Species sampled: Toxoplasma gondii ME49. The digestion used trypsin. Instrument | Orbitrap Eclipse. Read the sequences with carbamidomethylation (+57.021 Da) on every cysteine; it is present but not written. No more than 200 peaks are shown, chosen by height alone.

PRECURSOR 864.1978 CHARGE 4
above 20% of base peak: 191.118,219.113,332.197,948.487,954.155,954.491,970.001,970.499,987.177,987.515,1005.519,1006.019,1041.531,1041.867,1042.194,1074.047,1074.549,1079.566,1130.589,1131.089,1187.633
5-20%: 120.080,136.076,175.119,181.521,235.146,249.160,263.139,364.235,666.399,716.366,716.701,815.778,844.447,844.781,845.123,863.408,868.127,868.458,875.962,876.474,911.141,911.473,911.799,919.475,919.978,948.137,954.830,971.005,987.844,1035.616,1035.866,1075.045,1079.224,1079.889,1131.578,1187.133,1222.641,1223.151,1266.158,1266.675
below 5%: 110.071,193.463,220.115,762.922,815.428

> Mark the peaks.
[(175.12, "y1"), (666.40, "y6"), (875.96, "y15++"), (919.48, "y16++"), (970.00, "y17++"), (1005.52, "y18++"), (1074.05, "y19++"), (716.37, "y19+++"), (1130.59, "y20++"), (1187.13, "y21++"), (1222.64, "y22++"), (815.43, "y22+++"), (1266.16, "y23++"), (844.45, "y23+++"), (868.13, "y24+++"), (911.14, "y25+++"), (954.16, "y26+++"), (987.18, "y27+++"), (1041.53, "y28+++"), (1079.22, "y29+++"), (219.11, "b2"), (332.20, "b3"), (191.12, "a2"), (235.15, "YV-CO internal"), (263.14, "YV internal"), (364.24, "LLH internal"), (110.07, "imm(H)"), (120.08, "imm(F)"), (136.08, "imm(Y)"), (220.12, "b2 M+1"), (716.70, "y19+++ M+1"), (844.78, "y23+++ M+1"), (845.12, "y23+++ M+2"), (868.46, "y24+++ M+1"), (911.47, "y25+++ M+1"), (919.98, "y16++ M+1"), (954.49, "y26+++ M+1"), (954.83, "y26+++ M+2"), (970.50, "y17++ M+1"), (971.01, "y17++ M+2"), (987.52, "y27+++ M+1"), (987.84, "y27+++ M+2"), (1006.02, "y18++ M+1"), (1041.87, "y28+++ M+1"), (1042.19, "y28+++ M+2"), (1074.55, "y19++ M+1"), (1075.05, "y19++ M+2"), (1079.57, "y29+++ M+1"), (1131.09, "y20++ M+1"), (1187.63, "y21++ M+1"), (1223.15, "y22++ M+1")]

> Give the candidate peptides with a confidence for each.
* AFIYVEEASALLHATSPEVCLVCARPPTVPR: 99%